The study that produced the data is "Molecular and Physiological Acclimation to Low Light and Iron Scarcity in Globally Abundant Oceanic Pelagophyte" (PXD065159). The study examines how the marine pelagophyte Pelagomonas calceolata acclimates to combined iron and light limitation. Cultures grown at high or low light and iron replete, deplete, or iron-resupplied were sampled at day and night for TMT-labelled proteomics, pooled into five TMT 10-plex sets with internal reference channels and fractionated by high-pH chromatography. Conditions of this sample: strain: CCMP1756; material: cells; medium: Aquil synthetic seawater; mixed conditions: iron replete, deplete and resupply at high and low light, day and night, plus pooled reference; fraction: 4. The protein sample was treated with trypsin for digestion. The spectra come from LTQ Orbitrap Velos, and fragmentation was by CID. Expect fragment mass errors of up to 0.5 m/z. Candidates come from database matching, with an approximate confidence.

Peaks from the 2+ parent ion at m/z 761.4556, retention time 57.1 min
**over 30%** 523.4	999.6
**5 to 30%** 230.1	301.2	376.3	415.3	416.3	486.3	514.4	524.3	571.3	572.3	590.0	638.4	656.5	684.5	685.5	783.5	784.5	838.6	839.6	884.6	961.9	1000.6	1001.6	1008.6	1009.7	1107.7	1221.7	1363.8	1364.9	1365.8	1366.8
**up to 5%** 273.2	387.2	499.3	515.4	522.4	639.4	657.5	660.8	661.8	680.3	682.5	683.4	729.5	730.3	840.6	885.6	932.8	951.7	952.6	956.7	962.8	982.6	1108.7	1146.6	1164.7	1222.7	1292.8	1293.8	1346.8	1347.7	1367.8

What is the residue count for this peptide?
10 amino acid residues.

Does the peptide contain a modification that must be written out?
Yes, report a TMT 6/10/11-plex tag on the N-terminus and a TMT 6/10/11-plex tag on K10.

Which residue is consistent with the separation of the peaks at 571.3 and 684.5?
The step is 113.2; leucine or isoleucine (L/I) has residue mass 113.1 and matches it.

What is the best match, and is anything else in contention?
[+229.1629]-ANVGLVTDFK[+229.1629] - 99%

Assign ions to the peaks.
376.3: y1 +K[+229.1629] | 523.4: y2 +F | 638.4: y3 +D | 838.6: y5 +VT | 951.7: y6 +L | 1008.6: y7 +G | 1107.7: y8 +V | 1221.7: y9 +N | 301.2: b1 +[+229.1629]-A | 415.3: b2 +N | 514.4: b3 +V | 571.3: b4 +G | 684.5: b5 +L | 783.5: b6 +V | 884.6: b7 +T | 999.6: b8 +D | 1146.6: b9 +F | 982.6: b8-NH3 | 273.2: a1 | 387.2: a2 | 486.3: a3 | 656.5: a5 | 416.3: b2 iso1 | 515.4: b3 iso1 | 524.3: y2 iso1 | 572.3: b4 iso1 | 639.4: y3 iso1 | 685.5: b5 iso1 | 784.5: b6 iso1 | 839.6: y5 iso1 | 885.6: b7 iso1 | 952.6: y6 iso1 | 1000.6: b8 iso1 | 1009.7: y7 iso1 | 1108.7: y8 iso1 | 1222.7: y9 iso1

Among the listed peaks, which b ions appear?
b1, b2, b3, b4, b5, b6, b7, b8 and b9.

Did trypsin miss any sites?
None were missed.

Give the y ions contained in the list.
y1, y2, y3, y5, y6, y7, y8 and y9.

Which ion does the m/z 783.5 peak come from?
The signal at m/z 783.5 corresponds to b6, namely the first 6 residues (ANVGLV), charge 1+.